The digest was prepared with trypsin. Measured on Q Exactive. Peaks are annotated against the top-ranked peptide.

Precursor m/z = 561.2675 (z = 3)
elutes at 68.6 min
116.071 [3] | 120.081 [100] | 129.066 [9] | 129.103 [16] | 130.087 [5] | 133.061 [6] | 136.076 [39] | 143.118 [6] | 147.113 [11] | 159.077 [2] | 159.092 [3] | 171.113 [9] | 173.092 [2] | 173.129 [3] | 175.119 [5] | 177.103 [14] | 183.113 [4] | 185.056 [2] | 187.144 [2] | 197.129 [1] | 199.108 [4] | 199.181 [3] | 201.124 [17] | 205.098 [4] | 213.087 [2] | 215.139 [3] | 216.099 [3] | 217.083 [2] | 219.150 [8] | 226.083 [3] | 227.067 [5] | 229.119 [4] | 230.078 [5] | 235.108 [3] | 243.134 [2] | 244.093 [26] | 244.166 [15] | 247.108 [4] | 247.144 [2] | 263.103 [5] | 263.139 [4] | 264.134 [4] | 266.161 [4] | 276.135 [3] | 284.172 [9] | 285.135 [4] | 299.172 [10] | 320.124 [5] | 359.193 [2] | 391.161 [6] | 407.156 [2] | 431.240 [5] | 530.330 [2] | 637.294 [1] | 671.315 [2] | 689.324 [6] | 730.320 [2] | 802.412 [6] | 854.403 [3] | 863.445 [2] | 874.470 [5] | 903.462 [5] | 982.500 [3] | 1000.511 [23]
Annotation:
- 120.081: imm F
- 129.066: b2
- 129.103: y1-H2O
- 130.087: y1-NH3
- 136.076: imm Y
- 147.113: y1
- 171.113: internal-PT-CO
- 177.103: internal-GF-CO
- 187.144: internal-TL-CO
- 197.129: internal-TL-H2O
- 199.108: internal-PT
- 205.098: internal-GF
- 215.139: internal-TL
- 216.099: internal-DQ-CO
- 235.108: internal-FD-CO
- 243.134: internal-LE
- 244.093: internal-DQ
- 263.103: internal-FD
- 266.161: y2-H2O
- 276.135: b3
- 284.172: y2
- 285.135: internal-FH
- 320.124: internal-GFD
- 391.161: b4
- 407.156: internal-DQY
- 431.240: y3
- 671.315: y5-H2O
- 689.324: y5
- 802.412: y6
- 903.462: y7
- 982.500: y8-H2O
- 1000.511: y8
Best match: AGFDQYPTLEQ[Deamidated]FHK
Chance of being right: 98%
Modifications: deamidation on Q11; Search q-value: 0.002; Neutral mass: 1680.781 Da; Order not fixed by the main ion series: A1-G2, Q5-Y6, E10-Q11